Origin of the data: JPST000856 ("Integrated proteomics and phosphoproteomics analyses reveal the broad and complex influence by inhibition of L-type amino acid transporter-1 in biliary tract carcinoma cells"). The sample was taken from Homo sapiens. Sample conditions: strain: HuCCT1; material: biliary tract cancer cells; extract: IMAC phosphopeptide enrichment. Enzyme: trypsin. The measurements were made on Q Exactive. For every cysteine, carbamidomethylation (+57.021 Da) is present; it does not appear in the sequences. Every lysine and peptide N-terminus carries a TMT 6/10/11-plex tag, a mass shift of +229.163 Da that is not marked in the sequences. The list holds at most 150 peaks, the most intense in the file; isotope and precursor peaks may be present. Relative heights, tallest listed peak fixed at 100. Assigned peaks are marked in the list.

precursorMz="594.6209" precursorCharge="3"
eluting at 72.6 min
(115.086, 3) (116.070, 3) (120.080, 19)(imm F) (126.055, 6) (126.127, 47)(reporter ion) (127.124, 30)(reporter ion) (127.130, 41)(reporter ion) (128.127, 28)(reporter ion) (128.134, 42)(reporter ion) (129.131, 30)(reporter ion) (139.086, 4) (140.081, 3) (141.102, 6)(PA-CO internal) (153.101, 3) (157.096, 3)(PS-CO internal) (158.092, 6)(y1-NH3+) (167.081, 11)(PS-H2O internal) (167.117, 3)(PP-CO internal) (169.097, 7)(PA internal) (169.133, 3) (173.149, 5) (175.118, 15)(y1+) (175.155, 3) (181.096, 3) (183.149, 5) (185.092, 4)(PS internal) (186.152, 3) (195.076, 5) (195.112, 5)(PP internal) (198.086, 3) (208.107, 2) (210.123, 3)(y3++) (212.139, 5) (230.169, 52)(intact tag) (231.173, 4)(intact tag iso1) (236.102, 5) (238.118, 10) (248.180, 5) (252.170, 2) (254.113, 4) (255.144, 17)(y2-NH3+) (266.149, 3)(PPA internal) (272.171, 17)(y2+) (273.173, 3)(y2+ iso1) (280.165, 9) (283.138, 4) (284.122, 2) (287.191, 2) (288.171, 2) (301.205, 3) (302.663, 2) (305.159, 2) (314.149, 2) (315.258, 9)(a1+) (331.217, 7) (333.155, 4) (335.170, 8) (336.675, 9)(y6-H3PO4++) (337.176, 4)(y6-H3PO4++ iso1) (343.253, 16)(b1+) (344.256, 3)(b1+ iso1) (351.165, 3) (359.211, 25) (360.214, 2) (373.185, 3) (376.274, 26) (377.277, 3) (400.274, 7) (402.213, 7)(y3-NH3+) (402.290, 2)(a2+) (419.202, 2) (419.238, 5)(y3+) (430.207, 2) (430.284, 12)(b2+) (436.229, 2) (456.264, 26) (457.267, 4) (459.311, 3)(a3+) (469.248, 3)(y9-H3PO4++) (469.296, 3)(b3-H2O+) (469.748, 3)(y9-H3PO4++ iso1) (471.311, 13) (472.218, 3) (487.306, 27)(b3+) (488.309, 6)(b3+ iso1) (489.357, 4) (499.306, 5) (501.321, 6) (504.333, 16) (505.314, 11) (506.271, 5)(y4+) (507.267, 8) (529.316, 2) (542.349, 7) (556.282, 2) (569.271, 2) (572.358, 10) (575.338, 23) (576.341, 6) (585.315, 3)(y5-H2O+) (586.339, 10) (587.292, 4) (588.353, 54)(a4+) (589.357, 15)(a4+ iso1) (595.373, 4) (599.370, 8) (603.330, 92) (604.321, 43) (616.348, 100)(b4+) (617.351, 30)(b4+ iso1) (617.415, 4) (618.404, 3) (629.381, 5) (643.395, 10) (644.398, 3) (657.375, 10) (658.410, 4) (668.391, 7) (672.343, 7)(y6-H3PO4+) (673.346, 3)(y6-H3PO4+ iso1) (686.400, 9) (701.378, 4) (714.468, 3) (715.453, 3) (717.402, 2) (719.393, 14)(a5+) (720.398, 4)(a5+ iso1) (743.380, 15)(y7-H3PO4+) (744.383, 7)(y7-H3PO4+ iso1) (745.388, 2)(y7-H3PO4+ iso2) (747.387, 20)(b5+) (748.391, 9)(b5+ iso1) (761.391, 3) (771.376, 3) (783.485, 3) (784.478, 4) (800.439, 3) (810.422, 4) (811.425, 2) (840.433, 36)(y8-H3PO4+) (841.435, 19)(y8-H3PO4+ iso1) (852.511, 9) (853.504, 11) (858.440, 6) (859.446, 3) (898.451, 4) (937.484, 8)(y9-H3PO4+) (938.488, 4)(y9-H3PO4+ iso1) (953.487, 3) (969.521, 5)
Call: LSGEMPPAS(ph)PSFPR, probability 99%
Chemical formula: C73[13C]4H122N18[15N]O25PS
Precursor mass error: -0.8 ppm
Share of listed intensity explained: 57%
Backbone bonds with an ion: 9 of 13
Protein match: Lethal(3)malignant brain tumor-like protein 3 (L3MBTL3, Q96JM7)
Protein's organism: Homo sapiens
Measured neutral mass: 1780.841 Da
Order not fixed by the main ion series: P6-P10